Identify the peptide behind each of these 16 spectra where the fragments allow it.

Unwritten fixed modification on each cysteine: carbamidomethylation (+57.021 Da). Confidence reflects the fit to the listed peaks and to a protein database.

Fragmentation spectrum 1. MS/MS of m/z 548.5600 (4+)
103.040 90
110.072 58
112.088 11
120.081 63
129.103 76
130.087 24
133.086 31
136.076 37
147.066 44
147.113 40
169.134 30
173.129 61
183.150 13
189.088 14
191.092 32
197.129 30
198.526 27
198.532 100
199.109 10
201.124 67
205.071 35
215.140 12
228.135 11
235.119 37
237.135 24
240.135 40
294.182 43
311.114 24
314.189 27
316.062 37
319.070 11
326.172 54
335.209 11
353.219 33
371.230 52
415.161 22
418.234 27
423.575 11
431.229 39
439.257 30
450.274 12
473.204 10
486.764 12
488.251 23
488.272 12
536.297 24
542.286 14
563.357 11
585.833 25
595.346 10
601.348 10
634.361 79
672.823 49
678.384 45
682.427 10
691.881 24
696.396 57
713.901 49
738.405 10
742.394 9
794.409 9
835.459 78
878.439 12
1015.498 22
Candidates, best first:
1) EKLPLDIN(deam)PVVHPHGHIFK (99%)
Chemical formula: C103H159N27O26 | Matched intensity: 45% | Protein match: Tubulin--tyrosine ligase-like protein 12 (TTLL12, Q14166) | Protein's organism: Homo sapiens | Measured neutral mass: 2190.211 Da
Assignments: 634.36: y11 2+ | 835.46: y7 | 129.10: y1-H2O | 120.08: immonium F | 110.07: immonium H | 696.40: b6 | 326.17: int PLD | 371.23: b3 | 678.38: b6-H2O | 294.18: y2 | 240.14: b2-H2O | 147.11: y1 | 353.22: b3-H2O | 439.26: int LPLD | 418.23: y7 2+ | 585.83: y10 2+ | 130.09: y1-NH3 | 536.30: y9 2+ | 542.29: int PHGHI | 450.27: b4-H2O | 486.76: y8 2+ | 563.36: b5-H2O | 738.41: y6 | 601.35: y5

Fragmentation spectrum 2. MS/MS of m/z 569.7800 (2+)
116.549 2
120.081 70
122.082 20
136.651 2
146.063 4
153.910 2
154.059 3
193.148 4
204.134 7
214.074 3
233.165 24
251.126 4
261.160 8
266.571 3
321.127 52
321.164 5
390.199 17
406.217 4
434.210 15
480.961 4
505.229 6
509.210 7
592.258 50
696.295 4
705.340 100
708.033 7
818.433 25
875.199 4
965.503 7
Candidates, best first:
1) (ac)-MFILSDGEGK (90%)
Chemical formula: C50H79N11O17S | Matched intensity: 84% | Protein match: Replication protein A 14 kDa subunit (RPA3, P35244) | Protein's organism: Homo sapiens | Measured neutral mass: 1137.545 Da
Assignments: 705.34: y7 | 120.08: immonium F | 321.13: b2 | 592.26: y6 | 818.43: y8 | 233.17: int FI-CO | 390.20: y4 | 434.21: b3 | 261.16: int FI | 204.13: y2 | 965.50: y9 | 505.23: y5 | 406.22: a3 | 146.06: a1

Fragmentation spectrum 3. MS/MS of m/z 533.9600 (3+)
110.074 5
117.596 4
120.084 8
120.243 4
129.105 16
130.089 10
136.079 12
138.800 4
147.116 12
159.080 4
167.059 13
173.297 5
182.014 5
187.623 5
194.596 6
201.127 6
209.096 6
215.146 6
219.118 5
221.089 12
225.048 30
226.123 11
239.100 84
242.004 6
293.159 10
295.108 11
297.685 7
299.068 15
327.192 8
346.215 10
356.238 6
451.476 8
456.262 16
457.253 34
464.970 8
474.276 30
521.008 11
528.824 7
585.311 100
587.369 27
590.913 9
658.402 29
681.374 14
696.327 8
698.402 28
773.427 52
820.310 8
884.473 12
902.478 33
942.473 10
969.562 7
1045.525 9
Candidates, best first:
1) (carb)-NKLEGLEDALQKAK (60%)
2) none of these (40%)
Measured neutral mass: 1598.858 Da
Assignments: 902.48: y8 | 884.47: y8-H2O | 201.13: y2-NH3

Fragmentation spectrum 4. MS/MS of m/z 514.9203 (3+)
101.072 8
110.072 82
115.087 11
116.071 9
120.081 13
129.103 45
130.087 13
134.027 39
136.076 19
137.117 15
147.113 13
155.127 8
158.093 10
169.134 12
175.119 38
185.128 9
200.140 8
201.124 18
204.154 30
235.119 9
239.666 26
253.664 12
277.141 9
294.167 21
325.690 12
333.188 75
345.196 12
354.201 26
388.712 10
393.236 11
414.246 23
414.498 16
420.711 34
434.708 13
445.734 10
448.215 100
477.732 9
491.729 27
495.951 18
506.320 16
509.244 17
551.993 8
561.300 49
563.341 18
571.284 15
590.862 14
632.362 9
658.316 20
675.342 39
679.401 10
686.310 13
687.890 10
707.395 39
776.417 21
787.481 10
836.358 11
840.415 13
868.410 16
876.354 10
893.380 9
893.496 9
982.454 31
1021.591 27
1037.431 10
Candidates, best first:
1) HRVIGSGCN(deam)LDSAR (99%)
Chemical formula: C61H103N23O22S | Matched intensity: 52% | Protein match: L-lactate dehydrogenase B chain (LDHB, P07195) | Protein's organism: Homo sapiens | Measured neutral mass: 1541.739 Da
Assignments: 448.22: y4 | 110.07: immonium H | 333.19: y3 | 561.30: y5 | 707.40: b7 | 175.12: y1 | 982.45: b9 | 491.73: b9 2+ | 354.20: b7 2+ | 294.17: b2 | 658.32: y6-H2O | 563.34: b5 | 509.24: precursor-NH3 3+ | 506.32: b4 | 325.69: b6 2+ | 345.20: b7-H2O 2+ | 253.66: b4 2+ | 836.36: y7 | 393.24: b3 | 158.09: y1-NH3 | 679.40: a7 | 876.35: y8-NH3 | 1037.43: y10 | 893.38: y8 | 632.36: b6-H2O | 277.14: b2-NH3

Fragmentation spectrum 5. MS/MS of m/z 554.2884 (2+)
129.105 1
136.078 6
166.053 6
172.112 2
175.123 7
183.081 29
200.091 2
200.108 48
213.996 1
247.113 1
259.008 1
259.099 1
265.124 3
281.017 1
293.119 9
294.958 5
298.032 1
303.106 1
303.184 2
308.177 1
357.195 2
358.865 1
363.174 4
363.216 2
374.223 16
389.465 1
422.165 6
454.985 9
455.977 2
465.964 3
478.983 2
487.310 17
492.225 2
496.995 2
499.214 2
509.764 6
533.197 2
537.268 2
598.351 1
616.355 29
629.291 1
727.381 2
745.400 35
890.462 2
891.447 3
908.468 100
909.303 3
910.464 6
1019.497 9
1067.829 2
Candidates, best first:
1) AQYEEIARK (60%)
2) none of these (40%)
Measured neutral mass: 1106.562 Da
Assignments: 908.47: y7 | 1019.50: y8-NH3 | 136.08: immonium Y | 509.76: y8-H2O 2+ | 891.45: y7-NH3 | 890.46: y7-H2O

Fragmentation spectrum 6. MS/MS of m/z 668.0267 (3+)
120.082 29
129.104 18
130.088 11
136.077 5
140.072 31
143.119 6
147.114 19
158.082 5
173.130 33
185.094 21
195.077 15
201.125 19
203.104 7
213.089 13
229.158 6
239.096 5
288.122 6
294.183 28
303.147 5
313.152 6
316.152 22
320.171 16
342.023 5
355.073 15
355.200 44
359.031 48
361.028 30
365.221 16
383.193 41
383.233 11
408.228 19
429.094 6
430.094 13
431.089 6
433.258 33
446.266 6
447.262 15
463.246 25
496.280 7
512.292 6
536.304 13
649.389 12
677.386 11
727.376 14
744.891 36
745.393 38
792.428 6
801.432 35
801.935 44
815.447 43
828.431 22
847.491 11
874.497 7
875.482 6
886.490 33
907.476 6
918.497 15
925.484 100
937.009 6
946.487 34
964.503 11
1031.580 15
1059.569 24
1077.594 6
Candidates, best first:
1) ETGLLYRMLPTNTFAFK (99%)
Chemical formula: C93H144N22O25S | Matched intensity: 64% | Protein match: Tigger transposable element-derived protein 4 (TIGD4, Q8IY51) | Protein's organism: Homo sapiens | Measured neutral mass: 2001.058 Da
Assignments: 925.48: y8 | 801.94: y13 2+ isotope | 815.45: b7-H2O | 383.19: b4-H2O | 745.39: y12 2+ isotope | 744.89: y12 2+ | 801.43: y13 2+ | 946.49: b8-H2O | 433.26: int LYR | 886.49: y15 2+ | 120.08: immonium F | 294.18: y2 | 463.25: y8 2+ | 1059.57: b9-H2O | 828.43: y7 | 408.23: b7-H2O 2+ | 147.11: y1 | 129.10: y1-H2O | 365.22: y3 | 320.17: int YR | 447.26: int GLLY | 727.38: y6 | 213.09: b2-H2O | 130.09: y1-NH3 | 964.50: b8 | 203.10: a2 | 496.28: b5-H2O | 1077.59: b9 | 512.29: y4 | 907.48: y8-H2O | 937.01: y16 2+ | 792.43: y13-H2O 2+ | 288.12: b3 | 313.15: int PTN | 136.08: immonium Y

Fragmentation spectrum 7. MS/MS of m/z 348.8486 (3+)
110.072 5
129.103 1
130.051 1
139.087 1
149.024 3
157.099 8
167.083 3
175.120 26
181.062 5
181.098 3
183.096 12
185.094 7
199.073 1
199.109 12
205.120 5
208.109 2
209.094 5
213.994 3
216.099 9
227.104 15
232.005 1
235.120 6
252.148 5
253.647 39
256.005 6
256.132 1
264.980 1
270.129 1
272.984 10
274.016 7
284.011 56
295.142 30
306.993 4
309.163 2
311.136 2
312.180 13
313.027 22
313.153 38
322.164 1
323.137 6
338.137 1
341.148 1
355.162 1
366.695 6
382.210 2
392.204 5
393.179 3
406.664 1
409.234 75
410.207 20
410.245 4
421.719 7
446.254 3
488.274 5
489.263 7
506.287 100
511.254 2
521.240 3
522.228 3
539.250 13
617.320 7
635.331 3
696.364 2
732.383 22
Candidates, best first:
1) PSQPEPPHR (99%)
Chemical formula: C45H69N15O14 | Matched intensity: 75% | Protein match: Vacuolar protein sorting-associated protein 37D (VPS37D, Q86XT2) | Protein's organism: Homo sapiens | Measured neutral mass: 1043.524 Da
Assignments: 506.29: y4 | 409.23: y3 | 253.65: y4 2+ | 313.15: b3 | 295.14: b3-H2O | 175.12: y1 | 732.38: y6 | 410.21: b4 | 227.10: int PE | 539.25: b5 | 312.18: y2 | 199.11: int PE-CO | 216.10: int SQ | 157.10: a2 | 421.72: y7-H2O 2+ | 617.32: y5-H2O | 489.26: y4-NH3 | 185.09: b2 | 366.70: y6 2+ | 235.12: int PH | 209.09: int PE-H2O | 488.27: y4-H2O | 110.07: immonium H | 205.12: y3 2+ | 392.20: y3-NH3 | 521.24: b5-H2O | 522.23: b5-NH3 | 167.08: b2-H2O | 393.18: b4-NH3 | 635.33: y5 | 511.25: a5 | 382.21: a4 | 309.16: y5-H2O 2+ | 355.16: int QPE

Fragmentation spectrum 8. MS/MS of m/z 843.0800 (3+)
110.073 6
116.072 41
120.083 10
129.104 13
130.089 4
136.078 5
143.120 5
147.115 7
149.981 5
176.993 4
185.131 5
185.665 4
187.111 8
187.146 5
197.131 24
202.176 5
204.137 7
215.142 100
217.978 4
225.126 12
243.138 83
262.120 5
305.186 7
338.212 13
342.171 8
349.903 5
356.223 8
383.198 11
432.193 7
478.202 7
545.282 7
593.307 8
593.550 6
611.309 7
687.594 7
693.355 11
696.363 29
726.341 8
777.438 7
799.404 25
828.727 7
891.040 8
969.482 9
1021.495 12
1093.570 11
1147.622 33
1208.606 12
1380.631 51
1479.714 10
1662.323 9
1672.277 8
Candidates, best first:
1) ELLESN(deam)FTLVGDDGTNKEATSTGK (85%)
2) none of these (15%)
Chemical formula: C106H171N27O44 | Matched intensity: 53% | Protein match: PAT complex subunit CCDC47 (CCDC47, Q96A33) | Protein's organism: Homo sapiens | Measured neutral mass: 2526.218 Da
Assignments: 215.14: a2 | 243.14: b2 | 1380.63: y14 | 338.21: b3-H2O | 129.10: y1-H2O | 1208.61: y12 | 225.13: b2-H2O | 1093.57: y11 | 693.36: y7 | 1479.71: y15 | 120.08: immonium F | 969.48: y19-H2O 2+ | 356.22: b3 | 187.11: y2-NH3 | 305.19: y3 | 147.12: y1 | 204.14: y2 | 130.09: y1-NH3

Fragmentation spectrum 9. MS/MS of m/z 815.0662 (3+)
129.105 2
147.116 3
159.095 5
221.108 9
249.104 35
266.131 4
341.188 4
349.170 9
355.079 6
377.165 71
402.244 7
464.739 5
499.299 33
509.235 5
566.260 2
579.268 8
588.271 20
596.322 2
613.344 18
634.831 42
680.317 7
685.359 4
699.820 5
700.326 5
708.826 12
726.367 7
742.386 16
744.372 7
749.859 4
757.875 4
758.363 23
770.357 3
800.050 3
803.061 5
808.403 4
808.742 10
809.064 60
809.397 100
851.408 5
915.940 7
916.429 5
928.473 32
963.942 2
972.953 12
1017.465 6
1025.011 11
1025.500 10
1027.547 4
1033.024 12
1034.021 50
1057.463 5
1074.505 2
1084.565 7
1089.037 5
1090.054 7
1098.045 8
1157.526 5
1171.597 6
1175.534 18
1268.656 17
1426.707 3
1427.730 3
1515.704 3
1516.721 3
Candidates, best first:
1) QHQPCRPIGTPSGVWENPPSAK (90%)
Chemical formula: C106H163N33O32S | Matched intensity: 28% | Protein match: Vasculin-like protein 1 (GPBP1L1, Q9HC44) | Protein's organism: Homo sapiens | Measured neutral mass: 2442.177 Da
Assignments: 809.40: precursor-NH3 3+ | 809.06: precursor-H2O 3+ | 742.39: y7 | 972.95: b17 2+ | 1025.50: y19 2+ | 915.94: b16 2+ | 1171.60: y11 | 851.41: b15 2+ | 700.33: b13-NH3 2+ | 749.86: b14-NH3 2+ | 1426.71: y14 | 963.94: b17-H2O 2+ | 1074.51: b9

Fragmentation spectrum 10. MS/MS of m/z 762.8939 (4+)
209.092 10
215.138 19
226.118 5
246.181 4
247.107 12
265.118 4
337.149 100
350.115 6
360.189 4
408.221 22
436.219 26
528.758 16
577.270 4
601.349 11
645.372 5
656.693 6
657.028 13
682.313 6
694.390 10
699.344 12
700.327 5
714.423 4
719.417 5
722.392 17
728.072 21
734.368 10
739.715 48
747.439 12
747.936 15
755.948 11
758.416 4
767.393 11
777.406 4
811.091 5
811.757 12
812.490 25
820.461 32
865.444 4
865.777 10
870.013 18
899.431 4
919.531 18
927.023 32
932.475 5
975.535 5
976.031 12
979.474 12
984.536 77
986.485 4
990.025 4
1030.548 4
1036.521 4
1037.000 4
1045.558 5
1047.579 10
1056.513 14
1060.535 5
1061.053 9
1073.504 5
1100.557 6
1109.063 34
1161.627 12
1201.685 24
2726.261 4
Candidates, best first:
1) EPQVYTLPPSREEMTKNQVSLTCLVK picked at isotope +1 (90%)
Chemical formula: C132H219N35O43S2 | Matched intensity: 46% | Measured neutral mass: 3047.546 Da (M+1 peak)
Assignments: 337.15: b3-H2O | 739.72: y19 3+ | 1109.06: y19 2+ | 820.46: y7 | 436.22: b4-H2O | 215.14: int TL | 919.53: y8 | 1056.51: b18-NH3 2+ | 247.11: int YT-H2O | 699.34: b12 2+ | 1161.63: y10 | 1047.58: y9 | 209.09: b2-H2O | 865.78: y22 3+ isotope | 1100.56: y19-NH3 2+ | 226.12: int PQ | 811.09: y21 3+ | 645.37: y11 2+ | 700.33: b6-H2O | 1060.54: y18 2+ | 777.41: y20 3+ | 865.44: y22 3+ | 246.18: y2 | 265.12: int YT | 1030.55: y9-NH3

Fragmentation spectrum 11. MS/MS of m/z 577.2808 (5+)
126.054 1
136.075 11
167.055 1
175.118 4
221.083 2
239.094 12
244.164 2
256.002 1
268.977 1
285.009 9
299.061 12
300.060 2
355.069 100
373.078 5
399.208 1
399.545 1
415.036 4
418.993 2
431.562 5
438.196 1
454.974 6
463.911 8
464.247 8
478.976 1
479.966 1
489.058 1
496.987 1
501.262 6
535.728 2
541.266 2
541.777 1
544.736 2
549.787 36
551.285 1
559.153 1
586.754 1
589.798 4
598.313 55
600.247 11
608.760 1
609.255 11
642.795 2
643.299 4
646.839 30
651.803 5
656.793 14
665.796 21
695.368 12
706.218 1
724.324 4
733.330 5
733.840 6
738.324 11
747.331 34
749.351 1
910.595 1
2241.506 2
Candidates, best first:
1) ESGFQHHHQELYPPPPPRPSYPER (90%)
Chemical formula: C131H184N38O37 | Matched intensity: 59% | Protein match: Homeobox protein Hox-C4 (HOXC4, P09017) | Protein's organism: Homo sapiens | Measured neutral mass: 2881.368 Da
Assignments: 598.31: y10 2+ | 549.79: y9 2+ | 747.33: b12 2+ | 646.84: y11 2+ | 665.80: b11 2+ | 656.79: b11-H2O 2+ | 695.37: y12 2+ | 600.25: b10-H2O 2+ | 136.08: immonium Y | 738.32: b12-H2O 2+ | 609.26: b10 2+ | 464.25: y12 3+ isotope | 463.91: y12 3+ | 501.26: y8 2+ | 431.56: y11 3+ | 589.80: y10-NH3 2+ | 175.12: y1 | 544.74: b9 2+ | 541.27: y9-NH3 2+ | 535.73: b9-H2O 2+ | 399.55: y10 3+ isotope | 399.21: y10 3+

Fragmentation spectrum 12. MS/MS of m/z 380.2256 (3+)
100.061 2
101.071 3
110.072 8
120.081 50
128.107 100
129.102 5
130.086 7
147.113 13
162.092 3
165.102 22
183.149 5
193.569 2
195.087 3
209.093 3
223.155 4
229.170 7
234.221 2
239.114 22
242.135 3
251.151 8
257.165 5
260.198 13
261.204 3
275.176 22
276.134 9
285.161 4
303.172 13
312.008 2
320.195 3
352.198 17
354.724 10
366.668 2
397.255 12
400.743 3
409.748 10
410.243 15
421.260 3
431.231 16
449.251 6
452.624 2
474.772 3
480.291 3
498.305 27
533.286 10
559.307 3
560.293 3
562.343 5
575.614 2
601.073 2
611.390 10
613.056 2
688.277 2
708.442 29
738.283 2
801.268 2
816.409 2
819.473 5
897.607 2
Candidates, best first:
1) (ac)-LFQPLTHLK (99%)
Chemical formula: C55H87N13O13 | Matched intensity: 79% | Protein match: Carboxypeptidase N subunit 2 (CPN2, P22792) | Protein's organism: Homo sapiens | Measured neutral mass: 1137.655 Da
Assignments: 128.11: a1 | 120.08: immonium F | 708.44: y6 | 498.31: y4 | 239.11: int TH | 275.18: a2 | 352.20: int LTH | 431.23: b3 | 410.24: y7-NH3 2+ | 303.17: b2 | 147.11: y1 | 260.20: y2 | 397.26: y3 | 354.72: y6 2+ | 611.39: y5 | 409.75: y7-H2O 2+ | 276.13: int FQ | 110.07: immonium H | 251.15: int HL | 130.09: y1-NH3 | 449.25: int PLTH | 129.10: y1-H2O | 819.47: y7-NH3 | 223.16: int HL-CO | 285.16: b2-H2O | 480.29: y4-H2O | 101.07: immonium Q

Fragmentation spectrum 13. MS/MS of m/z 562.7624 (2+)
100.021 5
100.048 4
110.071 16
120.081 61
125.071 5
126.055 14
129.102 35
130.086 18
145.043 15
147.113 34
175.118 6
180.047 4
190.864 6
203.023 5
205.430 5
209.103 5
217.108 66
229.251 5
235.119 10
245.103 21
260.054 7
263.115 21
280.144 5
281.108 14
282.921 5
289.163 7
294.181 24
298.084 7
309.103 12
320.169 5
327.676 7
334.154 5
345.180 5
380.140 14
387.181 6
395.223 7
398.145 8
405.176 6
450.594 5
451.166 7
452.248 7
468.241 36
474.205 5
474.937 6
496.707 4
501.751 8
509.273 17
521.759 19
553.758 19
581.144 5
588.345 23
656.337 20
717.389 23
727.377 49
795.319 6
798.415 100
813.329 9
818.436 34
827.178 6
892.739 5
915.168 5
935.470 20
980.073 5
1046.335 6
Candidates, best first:
1) (ac)-M(ox)HAAFGGTFK (99%)
Chemical formula: C51H73N13O14S | Matched intensity: 56% | Protein match: Phospholipid transfer protein (PLTP, P55058) | Protein's organism: Homo sapiens | Measured neutral mass: 1123.510 Da
Assignments: 798.42: y8 | 120.08: immonium F | 727.38: y7 | 468.24: y9 2+ | 129.10: y1-H2O | 147.11: y1 | 294.18: y2 | 263.12: b2-CH4SO | 656.34: y6 | 935.47: y9 | 553.76: precursor-H2O 2+ | 130.09: y1-NH3 | 509.27: y5 | 110.07: immonium H | 380.14: b3-H2O | 309.10: b2-H2O | 813.33: b8-H2O | 398.15: b3 | 452.25: y4 | 395.22: y3 | 209.10: int HA

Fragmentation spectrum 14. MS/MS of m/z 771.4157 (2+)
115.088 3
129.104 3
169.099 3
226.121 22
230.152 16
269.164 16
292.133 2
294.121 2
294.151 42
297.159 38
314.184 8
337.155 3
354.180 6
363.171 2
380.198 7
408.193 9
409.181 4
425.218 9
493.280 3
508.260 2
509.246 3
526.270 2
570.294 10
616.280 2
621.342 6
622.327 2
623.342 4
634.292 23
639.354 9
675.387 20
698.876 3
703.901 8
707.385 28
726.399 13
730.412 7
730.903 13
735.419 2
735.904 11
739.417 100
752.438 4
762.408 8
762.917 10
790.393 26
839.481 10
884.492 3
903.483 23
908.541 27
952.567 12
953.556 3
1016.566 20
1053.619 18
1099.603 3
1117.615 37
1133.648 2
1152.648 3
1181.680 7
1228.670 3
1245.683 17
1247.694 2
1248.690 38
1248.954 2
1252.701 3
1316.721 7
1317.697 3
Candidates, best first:
1) AGPAQTLIRPQDM(ox)K (99%)
Chemical formula: C65H112N20O21S | Matched intensity: 89% | Protein match: Pro-adrenomedullin (ADM, P35318) | Protein's organism: Homo sapiens | Measured neutral mass: 1540.817 Da
Assignments: 739.42: precursor-CH4SO 2+ | 294.15: y2 | 297.16: b4 | 1248.69: b12 | 1117.62: y9 | 707.39: y12 2+ | 908.54: b9 | 790.39: y6 | 903.48: y7 | 634.29: y5 | 226.12: b3 | 675.39: y12-CH4SO 2+ | 1016.57: y8 | 1053.62: y9-CH4SO | 1245.68: y10 | 230.15: y2-CH4SO | 269.16: a4 | 726.40: y6-CH4SO | 952.57: y8-CH4SO | 735.90: y13 2+ | 839.48: y7-CH4SO | 570.29: y5-CH4SO | 425.22: b5 | 639.35: b7 | 408.19: b5-NH3 | 703.90: y13-CH4SO 2+ | 762.41: precursor-H2O 2+ | 1181.68: y10-CH4SO | 1316.72: y11 | 354.18: int GPAQ | 621.34: b7-H2O | 409.18: y3 | 623.34: y10 2+ | 752.44: b8 | 698.88: y12-NH3 2+ | 129.10: y1-H2O | 169.10: int PA | 509.25: b6-NH3 | 1099.60: y9-H2O | 526.27: b6 | 1133.65: b11 | 508.26: b6-H2O | 622.33: b7-NH3 | 735.42: b8-NH3 | 616.28: y5-H2O

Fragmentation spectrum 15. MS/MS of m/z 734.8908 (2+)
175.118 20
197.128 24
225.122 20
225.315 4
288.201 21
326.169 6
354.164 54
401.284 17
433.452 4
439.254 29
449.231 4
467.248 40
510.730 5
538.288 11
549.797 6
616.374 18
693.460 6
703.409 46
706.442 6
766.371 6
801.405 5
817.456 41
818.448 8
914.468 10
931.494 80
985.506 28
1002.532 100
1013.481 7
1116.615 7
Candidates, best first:
1) (pyro)-QLEIANNSSQILR (99%)
Chemical formula: C62H105N19O22 | Matched intensity: 92% | Protein match: Intraflagellar transport protein 122 homolog (IFT122, Q9HBG6) | Protein's organism: Homo sapiens | Measured neutral mass: 1467.767 Da
Assignments: 1002.53: y9 | 931.49: y8 | 354.16: b3 | 703.41: y6 | 817.46: y7 | 467.25: b4 | 439.25: a4 | 985.51: y9-NH3 | 197.13: a2 | 288.20: y2 | 175.12: y1 | 225.12: b2 | 616.37: y5 | 401.28: y3 | 538.29: b5 | 914.47: y8-NH3 | 326.17: a3 | 549.80: y10-NH3 2+ | 766.37: b7 | 449.23: b4-H2O

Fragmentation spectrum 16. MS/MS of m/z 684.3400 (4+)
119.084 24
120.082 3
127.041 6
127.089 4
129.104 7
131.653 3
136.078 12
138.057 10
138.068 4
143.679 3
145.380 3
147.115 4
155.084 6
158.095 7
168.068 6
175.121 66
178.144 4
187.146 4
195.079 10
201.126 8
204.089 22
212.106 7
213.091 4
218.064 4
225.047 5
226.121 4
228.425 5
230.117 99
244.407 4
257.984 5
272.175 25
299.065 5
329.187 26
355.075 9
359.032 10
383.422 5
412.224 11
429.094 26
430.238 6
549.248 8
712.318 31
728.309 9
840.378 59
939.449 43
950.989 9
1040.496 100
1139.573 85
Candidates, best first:
1) N(deam)GTLPWLRPDSKTQVTVQYMQDR (60%)
2) NGTLPWLRPDSKTQVTVQYMQDR picked at isotope +1 (20%)
3) NGTLPWLRPDSKTQ(deam)VTVQYMQDR (10%)
Protein match: S-adenosylmethionine synthase isoform type-2 (MAT2A, P31153) | Protein's organism: Homo sapiens | Measured neutral mass: 2733.331 Da
Assignments for the first candidate: 1040.50: y8 | 230.12: int TQ | 1139.57: y9 | 175.12: y1 | 840.38: y6 | 939.45: y7 | 712.32: y5 | 329.19: int TQV | 136.08: immonium Y | 201.13: int VT | 549.25: y4 | 212.11: int TQ-H2O | 158.10: y1-NH3 | 430.24: int TQVT | 213.09: int PD

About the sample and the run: The sample derives from Homo sapiens. Cleavage enzyme: trypsin. Fragmentation mode: HCD.